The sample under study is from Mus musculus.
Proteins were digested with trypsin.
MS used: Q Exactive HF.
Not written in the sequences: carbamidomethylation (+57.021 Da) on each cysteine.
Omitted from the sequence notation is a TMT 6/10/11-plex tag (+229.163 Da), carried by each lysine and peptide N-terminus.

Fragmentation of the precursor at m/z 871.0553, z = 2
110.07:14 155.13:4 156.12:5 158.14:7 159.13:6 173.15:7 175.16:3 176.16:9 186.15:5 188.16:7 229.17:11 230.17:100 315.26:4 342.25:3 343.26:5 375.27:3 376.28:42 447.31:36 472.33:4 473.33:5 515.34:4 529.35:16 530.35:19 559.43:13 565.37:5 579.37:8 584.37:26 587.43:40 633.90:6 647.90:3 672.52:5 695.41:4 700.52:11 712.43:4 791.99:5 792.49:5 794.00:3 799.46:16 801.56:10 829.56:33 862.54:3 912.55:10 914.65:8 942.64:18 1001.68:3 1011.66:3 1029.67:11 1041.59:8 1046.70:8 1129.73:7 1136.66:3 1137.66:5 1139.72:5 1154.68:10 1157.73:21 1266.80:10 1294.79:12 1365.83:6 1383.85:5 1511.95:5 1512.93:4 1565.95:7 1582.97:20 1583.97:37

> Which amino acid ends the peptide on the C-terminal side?
It is lysine (K).

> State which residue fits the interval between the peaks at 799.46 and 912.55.
The gap is 113.09, which matches leucine or isoleucine (L/I), residue mass 113.08.

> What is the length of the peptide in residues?
Residues: 9.

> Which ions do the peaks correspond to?
110.07 is imm H, 230.17 is whole tag, 376.28 is y1, 447.31 is y2, 515.34 is b5^2+, 559.43 is a1, 579.37 is b6^2+, 584.37 is y3, 587.43 is b1, 647.90 is b7^2+, 672.52 is a2, 695.41 is y4-NH3, 700.52 is b2, 712.43 is y4, 799.46 is y5, 801.56 is a3, 829.56 is b3, 862.54 is parent-NH3^2+, 912.55 is y6, 914.65 is a4, 942.64 is b4, 1001.68 is a5, 1011.66 is b5-H2O, 1029.67 is b5, 1041.59 is y7, 1129.73 is a6, 1136.66 is y8-H2O, 1137.66 is y8-H2O iso1, 1139.72 is b6-H2O, 1154.68 is y8, 1157.73 is b6, 1266.80 is a7, 1294.79 is b7, 1365.83 is b8

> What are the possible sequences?
KIEISQHAK (confident)

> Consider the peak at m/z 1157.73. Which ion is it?
The ion at m/z 1157.73 is b6, corresponding to the first 6 residues (KIEISQ), charge 1+.